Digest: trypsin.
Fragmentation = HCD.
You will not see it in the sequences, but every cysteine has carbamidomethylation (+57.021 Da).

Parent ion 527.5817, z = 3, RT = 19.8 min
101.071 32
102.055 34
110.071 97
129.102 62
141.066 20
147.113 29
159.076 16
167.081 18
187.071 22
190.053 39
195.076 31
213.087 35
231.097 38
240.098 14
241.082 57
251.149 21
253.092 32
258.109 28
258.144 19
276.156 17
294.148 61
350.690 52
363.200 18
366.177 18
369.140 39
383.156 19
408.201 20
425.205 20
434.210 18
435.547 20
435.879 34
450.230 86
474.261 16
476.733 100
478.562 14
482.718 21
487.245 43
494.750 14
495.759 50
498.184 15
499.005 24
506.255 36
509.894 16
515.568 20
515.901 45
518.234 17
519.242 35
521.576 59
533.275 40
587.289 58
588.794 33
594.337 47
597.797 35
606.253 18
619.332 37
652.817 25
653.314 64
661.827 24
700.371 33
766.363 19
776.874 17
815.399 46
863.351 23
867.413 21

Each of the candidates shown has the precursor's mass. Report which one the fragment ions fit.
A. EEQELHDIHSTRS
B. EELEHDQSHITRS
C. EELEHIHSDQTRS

Candidate A.

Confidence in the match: 0.99
Fragment annotation: 101.071 is imm. Q, 102.055 is a1, 110.071 is imm. H, 231.097 is a2, 240.098 is internal EQ-H2O, 241.082 is b2-H2O, 251.149 is internal LH, 253.092 is internal HD, 258.109 is internal EQ, 294.148 is y5^2, 350.690 is y6^2, 363.200 is y3, 366.177 is internal LHD, 369.140 is b3-H2O, 408.201 is y7^2, 450.230 is y4, 476.733 is y8^2, 498.184 is b4-H2O, 521.576 is precursor-H2O^3, 533.275 is y9^2, 587.289 is y5, 588.794 is y10-H2O^2, 597.797 is y10^2, 652.817 is y11-H2O^2, 653.314 is y11-NH3^2, 661.827 is y11^2, 700.371 is y6, 815.399 is y7, 863.351 is b7-H2O